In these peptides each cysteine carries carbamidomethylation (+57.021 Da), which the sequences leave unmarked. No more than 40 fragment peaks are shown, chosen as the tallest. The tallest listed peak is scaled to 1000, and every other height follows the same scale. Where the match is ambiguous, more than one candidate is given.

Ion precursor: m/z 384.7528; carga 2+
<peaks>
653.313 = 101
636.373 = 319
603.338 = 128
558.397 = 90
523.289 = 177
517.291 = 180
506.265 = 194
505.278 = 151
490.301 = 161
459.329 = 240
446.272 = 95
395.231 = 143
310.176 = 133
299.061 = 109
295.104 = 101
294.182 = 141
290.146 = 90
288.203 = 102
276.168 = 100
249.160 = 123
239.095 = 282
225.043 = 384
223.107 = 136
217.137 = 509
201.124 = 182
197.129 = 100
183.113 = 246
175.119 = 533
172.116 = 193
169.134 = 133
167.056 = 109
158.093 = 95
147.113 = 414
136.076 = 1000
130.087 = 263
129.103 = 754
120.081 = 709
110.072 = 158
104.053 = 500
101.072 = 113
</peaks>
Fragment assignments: 147.113 -> y1, 459.329 -> y4, 558.397 -> y5, 310.176 -> b3, 129.103 -> y1-H2O, 130.087 -> y1-NH3, 183.113 -> a2, 101.072 -> imm. Q
First choice: (pyro)-QVVALKK
Probability: 0.90
Modified residues: cyclisation to pyroglutamate on the N-terminus
Formula: C36H65N9O9
Precursor error: +0.7 ppm
Share of listed intensity explained: 23%
Cleavages seen: 3 of 6
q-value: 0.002
Protein's organism: Trypanosoma brucei
Neutral mass: 767.491 Da
Order not shown by the fragments: Q1-V2, A4-K6

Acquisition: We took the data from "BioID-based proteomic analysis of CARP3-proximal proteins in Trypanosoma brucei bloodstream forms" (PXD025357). Source species: Trypanosoma brucei. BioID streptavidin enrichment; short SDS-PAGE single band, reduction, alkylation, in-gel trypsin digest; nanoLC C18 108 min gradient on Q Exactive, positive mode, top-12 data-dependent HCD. Recorded for this sample: material: cells; time: bloodstream form. Proteins were cut into peptides with trypsin. MS/MS acquired on Q Exactive. Note that fragments of known charge are reported as if singly charged.